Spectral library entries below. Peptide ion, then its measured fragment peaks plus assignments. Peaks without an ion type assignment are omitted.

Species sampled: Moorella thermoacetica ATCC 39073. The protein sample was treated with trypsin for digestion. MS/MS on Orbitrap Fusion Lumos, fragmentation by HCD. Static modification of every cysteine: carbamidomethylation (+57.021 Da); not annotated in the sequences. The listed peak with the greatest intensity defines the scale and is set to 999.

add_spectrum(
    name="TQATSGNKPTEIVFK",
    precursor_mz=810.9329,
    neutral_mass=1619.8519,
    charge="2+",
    peaks=[(120.081,137,"imm(F)"),(129.103,344,"y1-H2O"),(130.087,156,"y1-NH3"),(147.113,329,"y1"),(173.092,46,"internal AT"),(202.119,51,"a2"),(212.103,64,"b2-H2O"),(230.114,999,"b2"),(276.171,98,"y2-H2O"),(283.140,109,"b3-H2O"),(294.181,716,"y2"),(301.151,412,"b3"),(328.151,107,"internal PTE"),(384.185,77,"b4-H2O"),(393.250,264,"y3"),(402.197,75,"b4"),(441.235,186,"internal PTEI"),(471.220,78,"b5-H2O"),(506.335,142,"y4"),(540.306,150,"internal PTEIV"),(549.271,57,"b11-H2O++"),(558.270,128,"b11++"),(610.339,59,"y11++"),(614.817,47,"b12++"),(660.868,98,"y12++"),(687.368,101,"y13-H2O++"),(696.383,220,"y13++"),(751.905,54,"y14-NH3++"),(760.418,58,"y14++"),(788.389,79,"b8"),(801.935,67,"prec-H2O++"),(833.477,605,"y7"),(961.572,140,"y8"),(1075.618,84,"y9"),(1115.529,196,"b11"),(1132.637,195,"y10"),(1219.671,295,"y11"),(1228.612,131,"b12"),(1320.713,256,"y12"),(1327.689,133,"b13"),(1373.756,53,"y13-H2O"),(1391.748,397,"y13")]
)
Chance of being right: 0.99

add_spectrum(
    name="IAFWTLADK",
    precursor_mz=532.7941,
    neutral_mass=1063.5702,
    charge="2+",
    peaks=[(120.081,405,"imm(F)"),(129.103,163,"y1-H2O"),(130.086,69,"y1-NH3"),(147.113,127,"y1"),(157.134,501,"a2"),(159.092,226,"imm(W)"),(185.129,443,"b2"),(187.144,75,"internal TL-CO"),(197.129,46,"internal TL-H2O"),(215.139,66,"internal TL"),(262.141,78,"y2"),(288.134,170,"internal WT"),(306.161,148,"internal FW-CO"),(332.197,57,"b3"),(333.177,230,"y3"),(334.153,143,"internal FW"),(417.193,58,"internal FWT-H2O"),(431.727,53,"y7-H2O++"),(435.206,98,"internal FWT"),(440.734,50,"y7++"),(446.262,214,"y4"),(547.310,673,"y5"),(601.315,58,"b5-H2O"),(733.389,647,"y6"),(880.457,999,"y7"),(951.495,633,"y8")]
)
Chance of being right: 0.99